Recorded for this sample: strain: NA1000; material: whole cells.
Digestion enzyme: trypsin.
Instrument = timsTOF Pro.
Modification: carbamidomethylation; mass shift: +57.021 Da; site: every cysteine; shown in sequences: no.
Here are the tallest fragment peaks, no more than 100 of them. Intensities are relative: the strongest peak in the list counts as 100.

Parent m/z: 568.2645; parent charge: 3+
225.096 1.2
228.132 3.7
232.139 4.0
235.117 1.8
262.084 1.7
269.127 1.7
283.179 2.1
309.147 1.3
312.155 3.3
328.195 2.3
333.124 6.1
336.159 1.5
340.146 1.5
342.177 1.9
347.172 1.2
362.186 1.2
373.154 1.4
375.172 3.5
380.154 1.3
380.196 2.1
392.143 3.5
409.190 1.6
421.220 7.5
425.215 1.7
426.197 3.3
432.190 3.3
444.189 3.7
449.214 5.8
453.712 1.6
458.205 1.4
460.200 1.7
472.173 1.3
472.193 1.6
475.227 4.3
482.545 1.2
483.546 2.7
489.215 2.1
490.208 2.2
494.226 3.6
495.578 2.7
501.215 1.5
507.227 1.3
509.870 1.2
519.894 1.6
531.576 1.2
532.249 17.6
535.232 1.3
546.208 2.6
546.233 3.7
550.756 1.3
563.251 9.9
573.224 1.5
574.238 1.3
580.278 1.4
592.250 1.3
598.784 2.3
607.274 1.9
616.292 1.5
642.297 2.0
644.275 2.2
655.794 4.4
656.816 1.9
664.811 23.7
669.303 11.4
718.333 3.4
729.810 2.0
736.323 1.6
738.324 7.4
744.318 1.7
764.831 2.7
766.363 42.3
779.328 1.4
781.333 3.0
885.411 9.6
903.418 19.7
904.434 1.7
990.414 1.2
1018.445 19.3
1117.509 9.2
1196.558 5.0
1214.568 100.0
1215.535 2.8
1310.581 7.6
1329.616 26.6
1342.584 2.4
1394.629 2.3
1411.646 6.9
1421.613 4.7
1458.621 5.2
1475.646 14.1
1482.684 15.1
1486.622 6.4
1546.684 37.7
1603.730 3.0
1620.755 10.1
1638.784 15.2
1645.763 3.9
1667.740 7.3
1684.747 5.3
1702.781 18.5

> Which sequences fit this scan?
1. GVAM(ox)NPVDHPHGGGEGR: 99%

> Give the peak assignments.
1214.568 y12, 766.363 y8, 1546.684 y15, 664.811 y13^2, 903.418 y9, 1018.445 y10, 1702.781 precursor, 532.249 y6, 1482.684 y15-CH4SO, 1475.646 y14, 669.303 y7, 885.411 y9-H2O, 1117.509 y11, 1310.581 y13-H2O, 738.324 y14^2, 1411.646 y14-CH4SO, 333.124 int AM(ox)N, 449.214 int PVDH, 1458.621 y14-NH3, 1196.558 y12-H2O, 655.794 y13-H2O^2, 475.227 y5, 232.139 y2, 1645.763 y16, 228.132 b3, 375.172 b4, 426.197 int NPVD, 432.190 int VAM(ox)N, 312.155 int PVD, 764.831 b16^2, 1342.584 b14, 598.784 y12-H2O^2, 489.215 b5, 729.810 y14-NH3^2, 235.117 int HP, 262.084 int M(ox)N, 425.215 b5-CH4SO, 460.200 b9-H2O^2, 472.193 b5-NH3, 736.323 b15^2, 501.215 y10-NH3^2, 458.205 y5-NH3, 550.756 y11-NH3^2, 347.172 a4